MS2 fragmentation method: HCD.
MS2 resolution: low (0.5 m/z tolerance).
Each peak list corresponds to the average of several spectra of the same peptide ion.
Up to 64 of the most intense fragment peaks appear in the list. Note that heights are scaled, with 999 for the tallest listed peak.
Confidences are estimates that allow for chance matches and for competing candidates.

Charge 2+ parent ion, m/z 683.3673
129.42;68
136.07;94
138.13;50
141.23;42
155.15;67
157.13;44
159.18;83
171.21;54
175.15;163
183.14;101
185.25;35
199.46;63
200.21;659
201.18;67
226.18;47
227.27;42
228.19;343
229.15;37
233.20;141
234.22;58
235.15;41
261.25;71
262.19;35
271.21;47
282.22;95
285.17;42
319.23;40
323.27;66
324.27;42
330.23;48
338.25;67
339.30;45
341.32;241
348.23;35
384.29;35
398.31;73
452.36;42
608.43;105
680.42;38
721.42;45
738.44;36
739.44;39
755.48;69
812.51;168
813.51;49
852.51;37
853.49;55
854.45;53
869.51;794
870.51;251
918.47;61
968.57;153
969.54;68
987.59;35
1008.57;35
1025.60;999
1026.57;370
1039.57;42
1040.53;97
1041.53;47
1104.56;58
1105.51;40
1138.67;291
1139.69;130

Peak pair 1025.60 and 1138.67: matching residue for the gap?
Spacing 113.07 -> leucine or isoleucine (L/I), residue mass 113.08.

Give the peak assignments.
175.15 is y1, 338.25 is y2, 608.43 is y5, 755.48 is y6, 812.51 is y7, 869.51 is y8, 968.57 is y9, 1025.60 is y10, 1138.67 is y11, 228.19 is b2, 341.32 is b3, 398.31 is b4, 157.13 is y1-18, 738.44 is y6-17, 852.51 is y8-17, 1008.57 is y10-17, 323.27 is b3-18, 200.21 is a2, 136.07 is immonium Y, 813.51 is y7 isotope, 870.51 is y8 isotope, 969.54 is y9 isotope, 1026.57 is y10 isotope, 1139.69 is y11 isotope

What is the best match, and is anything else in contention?
NLIGVGGFGNVYR, 99%

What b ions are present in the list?
b2, b3 and b4.

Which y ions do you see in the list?
y1, y2, y5, y6, y7, y8, y9, y10 and y11.

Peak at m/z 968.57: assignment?
That's y9 at m/z 968.57, in other words the last 9 residues (VGGFGNVYR), charge 1+.